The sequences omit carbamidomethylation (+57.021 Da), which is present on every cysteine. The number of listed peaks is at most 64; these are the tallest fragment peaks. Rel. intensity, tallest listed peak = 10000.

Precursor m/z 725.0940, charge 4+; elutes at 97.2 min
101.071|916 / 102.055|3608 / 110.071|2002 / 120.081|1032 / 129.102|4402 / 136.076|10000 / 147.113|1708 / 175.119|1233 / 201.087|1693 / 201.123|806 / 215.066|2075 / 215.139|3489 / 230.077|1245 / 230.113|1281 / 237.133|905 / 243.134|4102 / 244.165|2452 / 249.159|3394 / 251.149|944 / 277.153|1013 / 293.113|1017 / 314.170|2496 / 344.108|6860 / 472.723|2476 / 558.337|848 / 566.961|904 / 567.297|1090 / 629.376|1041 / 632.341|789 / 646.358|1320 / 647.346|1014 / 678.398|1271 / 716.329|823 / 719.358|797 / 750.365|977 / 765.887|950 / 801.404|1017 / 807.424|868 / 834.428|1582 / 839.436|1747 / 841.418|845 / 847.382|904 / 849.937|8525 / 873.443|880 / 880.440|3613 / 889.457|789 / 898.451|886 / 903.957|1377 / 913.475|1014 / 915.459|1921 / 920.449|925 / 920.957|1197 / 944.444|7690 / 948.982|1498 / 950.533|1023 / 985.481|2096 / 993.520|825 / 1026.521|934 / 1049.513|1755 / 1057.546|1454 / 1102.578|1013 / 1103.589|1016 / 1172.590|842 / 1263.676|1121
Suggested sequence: IEAANDGEGAYEAELAVHLPPGAHYM(ox)R
Conf.: highly likely, 90%
Elemental formula: C126H189N35O42S; Monoisotopic mass: 2896.3450 Da; Precursor error: +0.7 ppm; Matched intensity: 40%; Cleavages seen: 9 of 26; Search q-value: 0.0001
Annotated peaks: 102.06 immonium E; 110.07 immonium H; 136.08 immonium Y; 175.12 y1; 215.14 a2; 243.13 b2; 314.17 b3; 472.72 y8^2; 839.44 y15^2; 847.38 y7; 880.44 y8-CH4SO; 903.96 y16^2; 944.44 y8; 985.48 y17^2; 993.52 y9-CH4SO; 1049.51 y19^2

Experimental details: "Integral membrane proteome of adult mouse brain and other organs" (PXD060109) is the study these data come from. In terms of species, the sample is from Mus musculus. Recorded for this sample: genotype: wild type; material: spleen; extract: integral membrane fraction (carbonate-extracted); time: adult. Enzyme used for proteolysis: trypsin.